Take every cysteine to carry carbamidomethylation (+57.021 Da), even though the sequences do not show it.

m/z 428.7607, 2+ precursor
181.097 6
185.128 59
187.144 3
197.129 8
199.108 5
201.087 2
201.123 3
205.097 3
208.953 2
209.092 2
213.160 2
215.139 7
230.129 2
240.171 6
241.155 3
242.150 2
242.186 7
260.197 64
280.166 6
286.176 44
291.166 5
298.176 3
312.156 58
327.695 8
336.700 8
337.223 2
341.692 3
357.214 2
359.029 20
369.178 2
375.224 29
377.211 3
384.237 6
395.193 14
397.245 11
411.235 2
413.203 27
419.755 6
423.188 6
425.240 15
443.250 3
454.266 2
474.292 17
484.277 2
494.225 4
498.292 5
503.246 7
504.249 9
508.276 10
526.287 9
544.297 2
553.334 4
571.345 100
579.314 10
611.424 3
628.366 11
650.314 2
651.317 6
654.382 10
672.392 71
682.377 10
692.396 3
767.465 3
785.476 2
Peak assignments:
- internal TP-H2O, 181.10
- b2+, 185.13
- internal LT-CO, 187.14
- internal PV, 197.13
- internal TP, 199.11
- internal LT, 215.14
- y2-H2O+, 242.19
- y2+, 260.20
- internal TPV-H2O, 280.17
- b3+, 286.18
- internal TPV, 298.18
- internal PVD, 312.16
- y6-H2O++, 327.70
- y6++, 336.70
- y3-H2O+, 357.21
- y3+, 375.22
- y7-H2O++, 384.24
- internal TPVD, 413.20
- precursor-H2O++, 419.76
- internal PVDL, 425.24
- y4+, 474.29
- y5-H2O+, 553.33
- y5+, 571.35
- b6-H2O+, 579.31
- y6-H2O+, 654.38
- y6+, 672.39
- b7-H2O+, 692.40
- y7-H2O+, 767.47
- y7+, 785.48
Best hit: ALTPVDLK, 99%
Monoisotopic mass: 855.5066 Da
Protein match: Uncharacterized protein (CTHT_0060050, G0SEX6)
Species: Chaetomium thermophilum
Precursor neutral mass: 855.507 Da

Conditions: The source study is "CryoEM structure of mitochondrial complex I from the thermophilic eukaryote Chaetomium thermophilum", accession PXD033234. Sample from Thermochaetoides thermophila. Recorded for this sample: material: purified mitochondrial complex I. Proteins were digested with trypsin. Instrument: Orbitrap Fusion Lumos (fragmentation by HCD).